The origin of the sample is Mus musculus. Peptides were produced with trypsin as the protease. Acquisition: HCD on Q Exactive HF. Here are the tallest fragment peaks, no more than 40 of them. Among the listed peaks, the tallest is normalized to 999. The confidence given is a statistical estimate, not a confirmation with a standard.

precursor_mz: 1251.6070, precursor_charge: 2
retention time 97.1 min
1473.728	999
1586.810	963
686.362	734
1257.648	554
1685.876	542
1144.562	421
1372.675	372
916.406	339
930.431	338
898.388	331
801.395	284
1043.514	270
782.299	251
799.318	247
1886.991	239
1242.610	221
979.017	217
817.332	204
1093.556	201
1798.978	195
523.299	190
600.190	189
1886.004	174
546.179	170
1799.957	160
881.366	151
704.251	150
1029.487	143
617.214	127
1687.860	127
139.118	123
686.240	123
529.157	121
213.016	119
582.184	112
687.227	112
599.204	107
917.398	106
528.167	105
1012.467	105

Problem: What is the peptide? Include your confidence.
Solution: GGSDNDASLVITDLTLEDYGRYK
P(correct): 99%
Other candidates: none found

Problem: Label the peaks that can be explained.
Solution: y(4) at 523.299 | y(5) +Y at 686.362 | y(6) +D at 801.395 | y(7) +E at 930.431 | y(8) +L at 1043.514 | y(9) +T at 1144.562 | y(10) +L at 1257.648 | y(11) +D at 1372.675 | y(12) +T at 1473.728 | y(13) +I at 1586.810 | y(14) +V at 1685.876 | y(15) +L at 1798.978 | y(16) +S at 1886.004 | y(17)^2 +A at 979.017 | y(19)^2 +ND at 1093.556 | b(6) at 546.179 | b(7) +A at 617.214 | b(8) +S at 704.251 | b(9) +L at 817.332 | b(10) +V at 916.406 | b(11) +I at 1029.487 | b(6)-H2O at 528.167 | b(6)-NH3 at 529.157 | b(7)-H2O at 599.204 | b(7)-NH3 at 600.190 | b(8)-H2O at 686.240 | b(8)-NH3 at 687.227 | b(9)-H2O at 799.318 | b(10)-H2O at 898.388 | b(11)-NH3 at 1012.467 | parent-H2O^2 at 1242.610 | y(16) 13C at 1886.991

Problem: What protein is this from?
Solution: Hyaluronan and proteoglycan link protein 1 (Hapln1, Q9QUP5), residues 118 to 140.

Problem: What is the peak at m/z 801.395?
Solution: At m/z 801.395: y(6), corresponding to the last 6 residues (DYGRYK), charge 1+.

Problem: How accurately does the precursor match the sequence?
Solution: Theory gives m/z 1251.6034; the error is then +2.9 ppm.

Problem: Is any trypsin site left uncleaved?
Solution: The enzyme failed to cut after R21, giving a count of 1.